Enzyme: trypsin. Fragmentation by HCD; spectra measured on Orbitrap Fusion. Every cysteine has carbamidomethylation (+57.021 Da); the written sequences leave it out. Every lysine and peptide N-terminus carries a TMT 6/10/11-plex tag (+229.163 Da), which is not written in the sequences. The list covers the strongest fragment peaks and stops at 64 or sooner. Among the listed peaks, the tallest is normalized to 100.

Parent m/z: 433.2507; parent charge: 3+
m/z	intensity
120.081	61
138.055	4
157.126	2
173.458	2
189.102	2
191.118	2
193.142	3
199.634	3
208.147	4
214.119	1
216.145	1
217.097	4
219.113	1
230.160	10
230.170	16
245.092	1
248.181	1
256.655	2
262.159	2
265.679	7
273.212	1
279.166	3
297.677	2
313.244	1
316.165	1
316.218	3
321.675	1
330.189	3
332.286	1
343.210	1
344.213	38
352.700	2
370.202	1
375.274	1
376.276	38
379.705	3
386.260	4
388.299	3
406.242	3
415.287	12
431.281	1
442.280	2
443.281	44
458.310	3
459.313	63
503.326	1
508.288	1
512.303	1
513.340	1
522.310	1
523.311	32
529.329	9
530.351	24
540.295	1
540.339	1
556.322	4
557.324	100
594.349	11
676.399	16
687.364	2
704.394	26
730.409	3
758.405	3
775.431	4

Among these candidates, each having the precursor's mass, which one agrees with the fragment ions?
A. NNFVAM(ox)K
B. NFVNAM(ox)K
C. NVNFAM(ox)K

C fits best.

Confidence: 99%
What each peak is:
immonium F: 120.08
int FA-CO: 191.12
int VN: 214.12
int FA: 219.11
y2-CH4SO 2+: 230.16
cleaved tag: 230.17
y2 2+: 262.16
y3-CH4SO 2+: 265.68
y3 2+: 297.68
a1: 316.22
b1: 344.21
y1: 376.28
a2: 415.29
b2: 443.28
y2-CH4SO: 459.31
y2: 523.31
a3: 529.33
y3-CH4SO: 530.35
b3-NH3: 540.30
b3: 557.32
y3: 594.35
a4: 676.40
b4-NH3: 687.36
b4: 704.39
b5-NH3: 758.41
b5: 775.43